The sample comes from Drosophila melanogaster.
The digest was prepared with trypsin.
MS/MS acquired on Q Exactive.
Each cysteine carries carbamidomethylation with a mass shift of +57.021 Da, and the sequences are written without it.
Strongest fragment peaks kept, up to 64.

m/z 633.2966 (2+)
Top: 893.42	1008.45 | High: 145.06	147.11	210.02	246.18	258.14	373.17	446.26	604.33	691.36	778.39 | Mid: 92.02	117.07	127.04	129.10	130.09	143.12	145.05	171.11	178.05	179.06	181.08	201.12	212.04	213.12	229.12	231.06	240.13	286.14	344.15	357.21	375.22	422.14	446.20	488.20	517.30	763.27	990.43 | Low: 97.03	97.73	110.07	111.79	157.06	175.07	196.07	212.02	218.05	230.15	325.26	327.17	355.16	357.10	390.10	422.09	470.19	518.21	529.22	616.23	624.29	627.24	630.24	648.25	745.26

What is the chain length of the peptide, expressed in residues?
It contains 13 residues.

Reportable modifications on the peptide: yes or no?
No reportable modification.

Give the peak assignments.
- 147.11: y1
- 246.18: y2
- 375.22: y3
- 446.26: y4
- 517.30: y5
- 604.33: y6
- 691.36: y7
- 778.39: y8
- 893.42: y9
- 1008.45: y10
- 145.06: b2
- 258.14: b3
- 373.17: b4
- 488.20: b5
- 129.10: y1-H2O
- 130.09: y1-NH3
- 357.21: y3-H2O
- 990.43: y10-H2O
- 240.13: b3-H2O
- 355.16: b4-H2O
- 470.19: b5-H2O
- 117.07: a2
- 230.15: a3
- 624.29: precursor-H2O++
- 143.12: internal GL-CO
- 157.06: internal SS-H2O
- 171.11: internal GL
- 175.07: internal SS
- 201.12: internal LD-CO
- 229.12: internal LD
- 231.06: internal DD
- 286.14: internal GLD
- 344.15: internal LDD

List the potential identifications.
SGLDDSSSAAEVK (confidence 0.99)